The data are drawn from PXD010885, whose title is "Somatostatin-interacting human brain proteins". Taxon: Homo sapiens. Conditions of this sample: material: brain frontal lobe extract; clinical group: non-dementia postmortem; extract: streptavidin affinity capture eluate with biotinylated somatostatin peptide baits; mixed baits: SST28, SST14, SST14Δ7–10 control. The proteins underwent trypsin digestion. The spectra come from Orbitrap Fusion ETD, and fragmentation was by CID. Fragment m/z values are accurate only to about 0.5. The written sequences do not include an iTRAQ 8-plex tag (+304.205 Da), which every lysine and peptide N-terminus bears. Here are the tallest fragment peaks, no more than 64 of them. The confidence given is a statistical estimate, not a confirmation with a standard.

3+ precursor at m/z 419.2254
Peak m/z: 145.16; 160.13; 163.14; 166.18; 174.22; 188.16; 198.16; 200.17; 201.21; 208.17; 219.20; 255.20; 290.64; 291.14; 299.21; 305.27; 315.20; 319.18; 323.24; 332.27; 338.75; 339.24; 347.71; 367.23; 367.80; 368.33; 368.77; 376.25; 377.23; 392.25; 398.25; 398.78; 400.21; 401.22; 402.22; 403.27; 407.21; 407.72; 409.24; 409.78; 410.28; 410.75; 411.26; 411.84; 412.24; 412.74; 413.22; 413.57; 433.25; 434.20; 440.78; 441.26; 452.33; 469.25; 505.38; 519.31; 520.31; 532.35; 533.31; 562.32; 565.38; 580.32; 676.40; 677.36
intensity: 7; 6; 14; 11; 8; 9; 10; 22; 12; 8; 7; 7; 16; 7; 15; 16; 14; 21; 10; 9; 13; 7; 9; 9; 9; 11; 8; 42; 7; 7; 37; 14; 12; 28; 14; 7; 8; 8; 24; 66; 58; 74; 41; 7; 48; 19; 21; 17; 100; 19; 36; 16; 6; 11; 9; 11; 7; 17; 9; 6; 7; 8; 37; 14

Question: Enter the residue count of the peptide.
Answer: Residues: 11.

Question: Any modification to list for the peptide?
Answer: No, none to report.

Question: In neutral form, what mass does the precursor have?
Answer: The value is 1254.654 Da, the product of (m/z − 1.00728) and 3.

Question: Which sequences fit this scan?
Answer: SLGGGFGGGSR (prob. 99%)

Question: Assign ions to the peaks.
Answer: 160.13 = y3^2, 376.25 = y4, 433.25 = y5, 580.32 = y6, 290.64 = y6^2, 347.71 = y8^2, 392.25 = b1, 505.38 = b2, 562.32 = b3, 676.40 = b5, 412.24 = b6^2, 440.78 = b7^2, 469.25 = b8^2, 319.18 = y3 or y7^2, 338.75 = b5^2 or y8-H2O^2, 377.23 = y4 13C, 434.20 = y5 13C, 677.36 = b5 13C

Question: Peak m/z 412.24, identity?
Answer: The signal at m/z 412.24 is annotated b6^2: the first 6 residues (SLGGGF), charge 2+.

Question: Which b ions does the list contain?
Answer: b1, b2, b3, b5, b6, b7 and b8.

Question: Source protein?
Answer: Keratin, type I cytoskeletal 9 (KRT9, P35527), residues 85 to 95.

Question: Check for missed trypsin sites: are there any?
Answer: No, none.